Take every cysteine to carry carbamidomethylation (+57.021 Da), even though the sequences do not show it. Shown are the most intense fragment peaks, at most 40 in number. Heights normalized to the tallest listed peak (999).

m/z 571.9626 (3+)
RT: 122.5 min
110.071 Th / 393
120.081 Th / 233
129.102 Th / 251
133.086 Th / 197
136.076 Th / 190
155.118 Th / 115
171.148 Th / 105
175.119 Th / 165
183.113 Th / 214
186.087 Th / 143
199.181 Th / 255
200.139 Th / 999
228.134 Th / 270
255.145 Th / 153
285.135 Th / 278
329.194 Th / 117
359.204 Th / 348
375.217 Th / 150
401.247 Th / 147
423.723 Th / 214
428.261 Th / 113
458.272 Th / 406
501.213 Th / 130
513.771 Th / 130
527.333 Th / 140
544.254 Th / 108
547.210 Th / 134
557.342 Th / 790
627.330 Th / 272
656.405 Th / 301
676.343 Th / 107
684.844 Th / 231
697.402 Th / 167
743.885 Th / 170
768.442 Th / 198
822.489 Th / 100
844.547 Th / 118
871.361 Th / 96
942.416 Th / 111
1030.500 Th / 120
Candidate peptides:
#1 NLDTTLYNVVVVSPR, carrying an aluminium ion in place of three protons (+23.958 Da) at an undetermined site, 40%
Precursor neutral mass: 1712.866 Da
Peak annotations: 136.076: immonium Y, 175.119: y1, 200.139: a2, 228.134: b2, 255.145: y2-NH3, 359.204: y3, 458.272: y4, 557.342: y5, 656.405: y6, 743.885: y13²⁺

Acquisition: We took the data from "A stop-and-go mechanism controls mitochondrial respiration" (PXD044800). This one is from Saccharomyces cerevisiae. Sample details: material: mitochondria. Proteins were proteolysed with trypsin. The peptides were measured on Orbitrap Exploris 480.